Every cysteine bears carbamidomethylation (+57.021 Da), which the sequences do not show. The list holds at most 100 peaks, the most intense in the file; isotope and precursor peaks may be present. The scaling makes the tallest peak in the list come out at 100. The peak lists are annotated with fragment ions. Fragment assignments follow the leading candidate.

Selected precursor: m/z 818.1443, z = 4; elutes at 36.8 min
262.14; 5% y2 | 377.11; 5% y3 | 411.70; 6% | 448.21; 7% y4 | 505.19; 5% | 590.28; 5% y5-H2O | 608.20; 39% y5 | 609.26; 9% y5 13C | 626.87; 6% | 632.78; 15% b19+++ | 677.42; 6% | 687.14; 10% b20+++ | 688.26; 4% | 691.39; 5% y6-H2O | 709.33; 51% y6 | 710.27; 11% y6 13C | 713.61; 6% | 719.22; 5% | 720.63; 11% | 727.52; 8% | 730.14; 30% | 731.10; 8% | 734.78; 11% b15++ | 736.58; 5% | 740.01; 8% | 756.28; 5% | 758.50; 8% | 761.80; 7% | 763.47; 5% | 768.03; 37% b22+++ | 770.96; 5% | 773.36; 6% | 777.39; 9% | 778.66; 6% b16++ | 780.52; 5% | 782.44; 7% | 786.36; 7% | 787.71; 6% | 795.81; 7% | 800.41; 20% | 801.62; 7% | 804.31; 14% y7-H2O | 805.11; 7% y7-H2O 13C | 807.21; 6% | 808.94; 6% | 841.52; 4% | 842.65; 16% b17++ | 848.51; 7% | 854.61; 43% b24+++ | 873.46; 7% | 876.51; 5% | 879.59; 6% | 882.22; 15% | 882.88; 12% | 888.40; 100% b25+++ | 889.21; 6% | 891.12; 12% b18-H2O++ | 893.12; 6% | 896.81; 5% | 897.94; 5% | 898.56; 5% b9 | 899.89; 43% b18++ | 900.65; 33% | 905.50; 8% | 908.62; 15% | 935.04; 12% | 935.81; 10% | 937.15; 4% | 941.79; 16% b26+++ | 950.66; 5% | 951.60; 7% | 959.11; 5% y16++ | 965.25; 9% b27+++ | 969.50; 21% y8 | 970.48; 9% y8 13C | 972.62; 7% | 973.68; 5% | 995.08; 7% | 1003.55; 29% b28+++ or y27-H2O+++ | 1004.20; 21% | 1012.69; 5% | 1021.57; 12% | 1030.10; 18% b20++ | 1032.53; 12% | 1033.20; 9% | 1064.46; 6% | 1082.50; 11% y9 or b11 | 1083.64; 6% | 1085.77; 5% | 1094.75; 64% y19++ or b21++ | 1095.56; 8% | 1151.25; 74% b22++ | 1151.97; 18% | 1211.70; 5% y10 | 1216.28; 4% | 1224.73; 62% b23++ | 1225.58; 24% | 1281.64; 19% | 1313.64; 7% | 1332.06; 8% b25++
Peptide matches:
1. N(+0.98)GAAVLHPHIAGLTDSQDPYELFLTCADSR (90%)
Chemical formula: C142H217N39O48S
Calculated mass: 3268.5459 Da
Mass error: +0.7 ppm
Share of listed intensity explained: 58%
Backbone bonds with an ion: 15 of 29
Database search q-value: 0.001
Observed mass: 3268.548 Da

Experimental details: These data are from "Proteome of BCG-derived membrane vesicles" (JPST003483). Species of origin: Mycobacterium tuberculosis variant bovis BCG. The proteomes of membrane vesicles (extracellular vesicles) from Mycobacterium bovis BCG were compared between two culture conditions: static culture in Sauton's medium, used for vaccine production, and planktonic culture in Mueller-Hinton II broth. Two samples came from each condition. Experimental condition: strain: BCG; material: membrane vesicles; extract: SDS-PAGE in-gel tryptic digest. Proteins were digested with trypsin. The instrument used was LTQ Orbitrap Velos Pro. Fragments were measured at unit resolution, so match them within 0.5 m/z.